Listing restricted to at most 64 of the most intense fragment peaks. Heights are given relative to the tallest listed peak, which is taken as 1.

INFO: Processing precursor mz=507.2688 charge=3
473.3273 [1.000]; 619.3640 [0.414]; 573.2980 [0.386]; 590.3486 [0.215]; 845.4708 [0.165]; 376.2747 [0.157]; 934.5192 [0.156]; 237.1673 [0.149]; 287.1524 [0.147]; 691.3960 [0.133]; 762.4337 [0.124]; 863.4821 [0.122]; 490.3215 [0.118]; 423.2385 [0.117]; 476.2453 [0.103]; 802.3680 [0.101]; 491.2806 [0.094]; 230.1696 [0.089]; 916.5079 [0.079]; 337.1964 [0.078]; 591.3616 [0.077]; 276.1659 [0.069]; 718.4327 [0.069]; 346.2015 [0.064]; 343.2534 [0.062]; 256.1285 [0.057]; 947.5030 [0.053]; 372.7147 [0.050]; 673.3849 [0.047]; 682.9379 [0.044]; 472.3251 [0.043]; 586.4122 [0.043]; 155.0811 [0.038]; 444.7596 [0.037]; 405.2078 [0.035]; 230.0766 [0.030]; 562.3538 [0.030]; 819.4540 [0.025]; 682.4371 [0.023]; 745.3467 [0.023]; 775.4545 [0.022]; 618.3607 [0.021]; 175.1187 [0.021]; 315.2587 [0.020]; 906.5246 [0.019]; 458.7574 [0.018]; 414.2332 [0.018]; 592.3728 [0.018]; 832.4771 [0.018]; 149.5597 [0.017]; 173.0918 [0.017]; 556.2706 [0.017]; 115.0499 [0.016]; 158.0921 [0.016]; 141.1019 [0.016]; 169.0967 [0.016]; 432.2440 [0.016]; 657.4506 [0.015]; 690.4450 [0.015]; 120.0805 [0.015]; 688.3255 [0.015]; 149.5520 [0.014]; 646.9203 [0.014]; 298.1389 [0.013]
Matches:
  [TMT6plex]-LFEVGGDPAETR (99%)
Modifications: a TMT 6/10/11-plex tag on the N-terminus; Elemental formula: C64[13C]4H107N16[15N]O22; Theoretical neutral mass: 1518.7881 Da; Error: -2.3 ppm; Backbone bonds with an ion: 11 of 11; Protein match: Serine/threonine-protein phosphatase (CTHT_0067500, G0SGT5); Position in protein: 142-153; Organism: Chaetomium thermophilum; Neutral mass: 1518.785 Da
What each peak is:
- 619.36: b3
- 573.30: y5
- 287.15: y5(2+)
- 490.32: b2
- 476.25: y4
- 802.37: y8
- 230.17: cleaved tag
- 276.17: y2
- 718.43: b4
- 343.25: b1
- 947.50: b7
- 405.21: y3
- 230.08: int. GGD
- 745.35: y7
- 775.45: b5
- 175.12: y1
- 315.26: a1
- 832.48: b6
- 556.27: y5-17
- 158.09: y1-17
- 120.08: immonium F
- 688.33: y6
- 298.14: int. PAE
Probable co-eluting peptide: [TMT6plex]-FNVTATAIPK[TMT6plex] (3+, m/z 507.31): y1 376.27, y2 473.33, b2 491.28, y3 586.41, b3 590.35, y4 657.45, b4 691.40, b5 762.43, b6 863.48, b7 934.52

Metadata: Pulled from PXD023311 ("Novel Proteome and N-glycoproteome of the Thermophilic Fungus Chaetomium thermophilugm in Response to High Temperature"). The sample was sourced from Thermochaetoides thermophila. Conditions of this sample: strain: CGMCC 3.17990; material: mycelium; medium: CCM medium; time: 3 days growth; temperature: 30, 50 and 55 °C mixed in one TMT set; fraction: 8. Proteins were proteolysed with trypsin. Instrument = Q Exactive Plus; fragmentation = HCD.